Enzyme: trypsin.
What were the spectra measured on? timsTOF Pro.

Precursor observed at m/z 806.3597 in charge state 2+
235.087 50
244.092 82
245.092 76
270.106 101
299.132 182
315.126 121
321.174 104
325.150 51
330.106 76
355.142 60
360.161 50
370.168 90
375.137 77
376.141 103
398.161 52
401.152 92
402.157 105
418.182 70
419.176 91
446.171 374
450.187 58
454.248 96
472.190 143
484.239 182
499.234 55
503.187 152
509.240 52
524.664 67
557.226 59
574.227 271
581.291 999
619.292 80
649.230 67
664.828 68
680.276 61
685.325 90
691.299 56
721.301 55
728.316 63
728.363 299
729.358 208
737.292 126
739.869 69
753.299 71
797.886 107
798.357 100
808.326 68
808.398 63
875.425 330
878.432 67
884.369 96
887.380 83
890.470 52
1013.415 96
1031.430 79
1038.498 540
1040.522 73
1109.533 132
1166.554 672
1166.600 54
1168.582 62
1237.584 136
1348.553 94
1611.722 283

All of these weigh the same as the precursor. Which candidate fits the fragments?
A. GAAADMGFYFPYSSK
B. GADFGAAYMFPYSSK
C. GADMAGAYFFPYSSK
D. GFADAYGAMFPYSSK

Best fit: C
Matching b and y ions: 9 for A, 7 for B, 18 for C and 6 for D.

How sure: 99%
Fragment matches: {"b3": 244.09, "y3": 321.17, "b4": 375.14, "b5": 446.17, "y4": 484.24, "b6": 503.19, "b7": 574.23, "y5": 581.29, "y11^2": 619.29, "y6": 728.36, "b8": 737.29, "y7": 875.43, "b9": 884.37, "b10-H2O": 1013.42, "b10": 1031.43, "y8": 1038.50, "y9": 1109.53, "y10": 1166.55, "y11": 1237.58, "p": 1611.72}